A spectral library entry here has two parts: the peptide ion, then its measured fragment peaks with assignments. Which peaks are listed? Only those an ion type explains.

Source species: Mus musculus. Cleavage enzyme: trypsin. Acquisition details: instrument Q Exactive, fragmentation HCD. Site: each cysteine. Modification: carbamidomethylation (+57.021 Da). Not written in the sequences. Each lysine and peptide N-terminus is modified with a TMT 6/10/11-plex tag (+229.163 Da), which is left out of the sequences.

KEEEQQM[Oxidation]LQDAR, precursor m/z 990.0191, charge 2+
158.092	65	y1-NH3
175.119	233	y1
229.130	47	y2-NH3
230.171	290	tag ion
246.156	999	y2
361.184	30	y3
559.435	52	a1
587.428	63	b1
615.841	117	b6++
716.468	57	b2
941.487	46	y8-CH4SO
958.018	607	prec-CH4SO++
958.521	955	prec-CH4SO++ isotope
1102.624	50	b5
1669.882	99	b10-CH4SO
1670.874	140	b10-CH4SO isotope
Reliability: secure

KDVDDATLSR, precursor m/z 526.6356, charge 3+
112.088	127	R-NH3 immonium
158.093	274	y1-NH3
175.119	697	y1
230.171	731	tag ion
245.124	179	y2-NH3
294.218	82	b1++
351.731	999	b2++
401.266	86	b3++
458.780	435	b4++
516.293	823	b5++
520.631	92	prec-H2O+++
529.310	121	y5-H2O
547.320	631	y5
551.812	258	b6++
593.331	252	b7-H2O++
602.336	176	b7++
602.837	193	b7++ isotope
662.348	327	y6
876.444	187	y8
Reliability: secure

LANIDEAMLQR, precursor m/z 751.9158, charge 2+
101.072	27	Q immonium
102.055	27	E immonium
104.053	50	M immonium
112.087	36	R-NH3 immonium
158.093	74	y1-NH3
175.119	296	y1
230.170	999	tag ion
242.150	55	internal LQ
245.077	55	internal DE
286.151	78	y2-NH3
303.178	31	y2
315.260	192	a1
316.114	31	internal DEA
343.255	281	b1
386.297	31	a2
399.235	44	y3-NH3
414.292	134	b2
416.262	29	y3
528.335	188	b3
613.423	41	a4
618.340	154	y5
641.418	104	b4
729.370	30	y6-H2O
747.382	241	y6
756.446	185	b5
862.408	47	y7
885.489	148	b6
956.526	181	b7
1087.568	64	b8
1089.540	41	y9
1160.574	89	y10
Reliability: secure